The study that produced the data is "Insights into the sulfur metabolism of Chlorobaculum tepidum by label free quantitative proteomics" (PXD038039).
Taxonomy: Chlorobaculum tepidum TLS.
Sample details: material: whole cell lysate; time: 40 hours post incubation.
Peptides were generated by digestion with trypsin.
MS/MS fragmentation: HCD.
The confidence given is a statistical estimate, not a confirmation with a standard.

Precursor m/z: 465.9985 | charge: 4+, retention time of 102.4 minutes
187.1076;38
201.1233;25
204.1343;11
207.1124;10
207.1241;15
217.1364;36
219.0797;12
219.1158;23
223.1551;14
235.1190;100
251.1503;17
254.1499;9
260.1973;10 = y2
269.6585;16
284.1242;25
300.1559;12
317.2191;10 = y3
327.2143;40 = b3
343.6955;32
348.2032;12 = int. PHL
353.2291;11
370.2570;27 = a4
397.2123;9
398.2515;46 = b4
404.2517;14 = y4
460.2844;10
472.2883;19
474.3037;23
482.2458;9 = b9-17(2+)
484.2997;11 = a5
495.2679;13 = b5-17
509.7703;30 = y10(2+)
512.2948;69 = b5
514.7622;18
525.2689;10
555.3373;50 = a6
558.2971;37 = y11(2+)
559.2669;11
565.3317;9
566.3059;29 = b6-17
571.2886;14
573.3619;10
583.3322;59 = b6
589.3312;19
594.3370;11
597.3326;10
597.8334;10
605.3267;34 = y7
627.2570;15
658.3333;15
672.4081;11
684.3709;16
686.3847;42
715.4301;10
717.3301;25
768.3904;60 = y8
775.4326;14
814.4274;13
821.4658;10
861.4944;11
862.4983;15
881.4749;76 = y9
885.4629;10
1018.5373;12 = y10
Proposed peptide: RLGANAYPHLYGGSSGLK
Probability: 99%
PTMs: none
Molecular formula: C83H129N25O24
Calculated monoisotopic mass: 1859.9642 Da
Matched intensity: 45%
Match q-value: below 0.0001
Measured neutral mass: 1859.965 Da
Order not fixed by the main ion series: R1-G3, G12-S14, L17-K18